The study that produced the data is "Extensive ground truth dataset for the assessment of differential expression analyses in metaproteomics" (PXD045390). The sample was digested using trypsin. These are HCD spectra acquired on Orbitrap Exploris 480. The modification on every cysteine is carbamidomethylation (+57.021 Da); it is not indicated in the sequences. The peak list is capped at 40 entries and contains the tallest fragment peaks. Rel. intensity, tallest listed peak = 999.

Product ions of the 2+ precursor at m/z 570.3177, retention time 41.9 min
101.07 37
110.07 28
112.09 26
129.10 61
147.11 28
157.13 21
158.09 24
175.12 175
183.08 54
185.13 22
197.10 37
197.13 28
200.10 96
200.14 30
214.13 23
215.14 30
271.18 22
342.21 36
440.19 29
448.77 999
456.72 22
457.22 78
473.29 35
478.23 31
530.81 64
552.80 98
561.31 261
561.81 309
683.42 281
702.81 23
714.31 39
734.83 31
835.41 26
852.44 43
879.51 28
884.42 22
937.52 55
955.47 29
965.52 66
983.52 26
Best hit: QDGRPIANLR
Probability correct: 65%
Next best: QDGRPIANIR (prob. 30%)
Assignments for the leading candidate:
448.77 → y8++
561.81 → precursor-NH3++
683.42 → y6+
561.31 → precursor-H2O++
175.12 → y1+
457.22 → b4+
965.52 → b9+
937.52 → a9+
852.44 → b8+
101.07 → a1+
342.21 → y6++
473.29 → y4+
440.19 → b4-NH3+
112.09 → immonium R-NH3
835.41 → b8-NH3+
158.09 → y1-NH3+
214.13 → int. GR
271.18 → y2-NH3+
185.13 → int. IA
157.13 → int. IA-CO